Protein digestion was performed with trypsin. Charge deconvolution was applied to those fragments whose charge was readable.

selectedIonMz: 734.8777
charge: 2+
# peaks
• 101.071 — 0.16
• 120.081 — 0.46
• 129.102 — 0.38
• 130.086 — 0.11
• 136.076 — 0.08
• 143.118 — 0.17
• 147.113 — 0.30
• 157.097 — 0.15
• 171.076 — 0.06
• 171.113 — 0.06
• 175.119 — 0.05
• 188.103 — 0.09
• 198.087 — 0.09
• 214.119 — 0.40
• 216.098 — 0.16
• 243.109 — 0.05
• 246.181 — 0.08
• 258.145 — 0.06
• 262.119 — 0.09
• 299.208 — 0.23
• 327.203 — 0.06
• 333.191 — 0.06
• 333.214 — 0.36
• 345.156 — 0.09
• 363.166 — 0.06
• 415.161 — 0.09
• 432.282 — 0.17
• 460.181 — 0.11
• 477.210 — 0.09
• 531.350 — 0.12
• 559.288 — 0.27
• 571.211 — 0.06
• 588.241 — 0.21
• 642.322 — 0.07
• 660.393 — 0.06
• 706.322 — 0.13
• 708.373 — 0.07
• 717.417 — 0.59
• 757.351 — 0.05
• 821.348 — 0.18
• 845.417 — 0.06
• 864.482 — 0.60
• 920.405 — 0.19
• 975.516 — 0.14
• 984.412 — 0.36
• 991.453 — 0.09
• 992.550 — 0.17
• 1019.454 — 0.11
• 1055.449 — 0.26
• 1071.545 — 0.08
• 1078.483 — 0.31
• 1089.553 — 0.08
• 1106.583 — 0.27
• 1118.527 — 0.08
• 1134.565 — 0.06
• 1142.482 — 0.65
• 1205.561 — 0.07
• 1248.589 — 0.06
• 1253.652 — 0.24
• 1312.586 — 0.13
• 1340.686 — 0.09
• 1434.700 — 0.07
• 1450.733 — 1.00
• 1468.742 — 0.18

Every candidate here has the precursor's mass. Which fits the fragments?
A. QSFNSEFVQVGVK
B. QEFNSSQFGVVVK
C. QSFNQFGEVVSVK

The answer is QSFNQFGEVVSVK, option C. Totals of matched b and y ions: 9 for A, 4 for B and 15 for C.

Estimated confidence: very high, 99%
Fragment assignments:
864.482 y8
717.417 y7
120.081 F immonium
129.102 y1-H2O
333.214 y3
147.113 y1
1106.583 y10
1253.652 y11
588.241 b5-NH3
1468.742 prec
992.550 y9
432.282 y4
101.071 a1
216.098 b2
975.516 y9-NH3
531.350 y5
460.181 b4-NH3
1019.454 b9-H2O
130.086 y1-NH3
1340.686 y12
198.087 b2-H2O
262.119 int FN
188.103 a2
345.156 b3-H2O
477.210 b4
1118.527 b10-H2O
246.181 y2
1089.553 y10-NH3
1205.561 b11-H2O
363.166 b3
660.393 y6
243.109 int NQ